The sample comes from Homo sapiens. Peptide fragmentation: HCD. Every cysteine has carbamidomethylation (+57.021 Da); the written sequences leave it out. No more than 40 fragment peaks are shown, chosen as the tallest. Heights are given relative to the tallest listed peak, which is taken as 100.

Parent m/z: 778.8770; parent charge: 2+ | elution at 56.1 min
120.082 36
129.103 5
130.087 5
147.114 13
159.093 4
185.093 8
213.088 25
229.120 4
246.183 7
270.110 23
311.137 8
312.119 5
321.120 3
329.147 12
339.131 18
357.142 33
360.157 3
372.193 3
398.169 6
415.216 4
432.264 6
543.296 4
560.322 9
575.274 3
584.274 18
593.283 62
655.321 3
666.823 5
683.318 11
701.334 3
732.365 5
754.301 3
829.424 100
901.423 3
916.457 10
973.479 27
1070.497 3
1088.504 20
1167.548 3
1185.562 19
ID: (pyro)-QLFPDGSPGDQWVK, probability 0.99
Mods: cyclisation to pyroglutamate on the N-terminus
Molecular formula: C72H101N17O22
Explained intensity: 88%
Bonds covered: 11 of 13
Species: Homo sapiens
Order taken from the database: Q1-L2, G9-D10
Identified fragments:
| m/z | ion |
|---|---|
| 829.424 | y7 |
| 593.283 | y11^2+ |
| 120.082 | immonium F |
| 357.142 | int PDGS |
| 973.479 | y9 |
| 213.088 | int PD |
| 270.110 | int PDG |
| 1088.504 | y10 |
| 1185.562 | y11 |
| 584.274 | b5 |
| 147.114 | y1 |
| 683.318 | int PGDQWV |
| 916.457 | y8 |
| 560.322 | y4 |
| 185.093 | int SP |
| 246.183 | y2 |
| 398.169 | int PGDQ |
| 432.264 | y3 |
| 129.103 | y1-H2O |
| 666.823 | y12^2+ |
| 130.087 | y1-NH3 |
| 732.365 | y6 |
| 159.093 | immonium W |
| 543.296 | y4-NH3 |
| 415.216 | y7^2+ |
| 360.157 | int FPD |
| 1167.548 | y11-H2O |
| 1070.497 | y10-H2O |
| 372.193 | b3 |